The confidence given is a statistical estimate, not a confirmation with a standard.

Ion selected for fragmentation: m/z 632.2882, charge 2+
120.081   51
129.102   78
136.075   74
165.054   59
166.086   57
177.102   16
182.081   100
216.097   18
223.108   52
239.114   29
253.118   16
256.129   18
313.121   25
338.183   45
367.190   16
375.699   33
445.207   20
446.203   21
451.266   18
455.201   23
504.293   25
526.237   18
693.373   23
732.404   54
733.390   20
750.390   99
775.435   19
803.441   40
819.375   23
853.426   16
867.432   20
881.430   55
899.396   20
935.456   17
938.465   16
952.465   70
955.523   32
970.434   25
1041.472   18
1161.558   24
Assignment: SKNDPPMEAAGF (0.90)
Theoretical neutral mass: 1262.5601 Da
Explained intensity: 19%
Cleavages seen: 5 of 11
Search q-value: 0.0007
Specificity: one end was not made by the enzyme
Order taken from the database: S1-D4, P5-E8
Fragment annotation: 120.081 (F immonium) | 166.086 (y1) | 223.108 (y2) | 445.207 (b4) | 819.375 (y8) | 899.396 (b8) | 970.434 (b9) | 1041.472 (b10)

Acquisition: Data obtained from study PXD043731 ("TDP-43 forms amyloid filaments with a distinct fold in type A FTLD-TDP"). Source species: Homo sapiens. The digestion used chymotrypsin. Acquisition: HCD on Orbitrap Eclipse.